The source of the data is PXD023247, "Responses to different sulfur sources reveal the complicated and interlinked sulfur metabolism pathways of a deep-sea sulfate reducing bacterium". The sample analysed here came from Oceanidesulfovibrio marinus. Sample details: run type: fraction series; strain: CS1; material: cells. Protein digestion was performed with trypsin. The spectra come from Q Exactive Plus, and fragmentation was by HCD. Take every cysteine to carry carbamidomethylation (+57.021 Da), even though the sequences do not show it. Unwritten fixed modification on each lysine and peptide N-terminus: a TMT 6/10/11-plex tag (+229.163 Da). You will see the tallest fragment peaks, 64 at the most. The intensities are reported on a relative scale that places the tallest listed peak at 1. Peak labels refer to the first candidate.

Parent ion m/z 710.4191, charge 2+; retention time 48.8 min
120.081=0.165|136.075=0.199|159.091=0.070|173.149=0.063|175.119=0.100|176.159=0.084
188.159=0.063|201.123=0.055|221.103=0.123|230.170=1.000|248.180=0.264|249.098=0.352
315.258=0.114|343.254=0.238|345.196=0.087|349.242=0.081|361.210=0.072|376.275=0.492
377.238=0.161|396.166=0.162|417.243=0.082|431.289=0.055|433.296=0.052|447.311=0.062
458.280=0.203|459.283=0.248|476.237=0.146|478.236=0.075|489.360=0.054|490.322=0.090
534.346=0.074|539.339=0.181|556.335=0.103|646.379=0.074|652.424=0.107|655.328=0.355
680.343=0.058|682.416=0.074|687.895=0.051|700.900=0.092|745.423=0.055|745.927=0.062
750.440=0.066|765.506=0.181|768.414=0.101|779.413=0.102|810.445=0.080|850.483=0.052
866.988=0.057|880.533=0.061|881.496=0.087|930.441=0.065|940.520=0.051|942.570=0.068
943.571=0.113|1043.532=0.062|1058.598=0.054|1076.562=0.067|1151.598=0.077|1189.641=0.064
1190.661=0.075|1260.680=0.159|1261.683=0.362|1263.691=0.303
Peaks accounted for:
376.275	y1 +K
539.339	y2 +Y
652.424	y3 +I
765.506	y4 +I
880.533	y5 +D
377.238	b1 +F
655.328	b3 +YD
768.414	b4 +I
881.496	b5 +I
349.242	a1
120.081	immonium F
136.075	immonium Y
230.170	tag ion
Peptide: FYDIIYK (99%)
Elemental formula: C65[13C]8H108N10[15N]2O16
Explained intensity: 37%
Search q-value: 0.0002
Source protein: Translation initiation factor IF-2 (infB, A0A6P1ZGM7)
Taxon: Oceanidesulfovibrio marinus
Measured neutral mass: 1418.824 Da
Order not shown by the fragments: none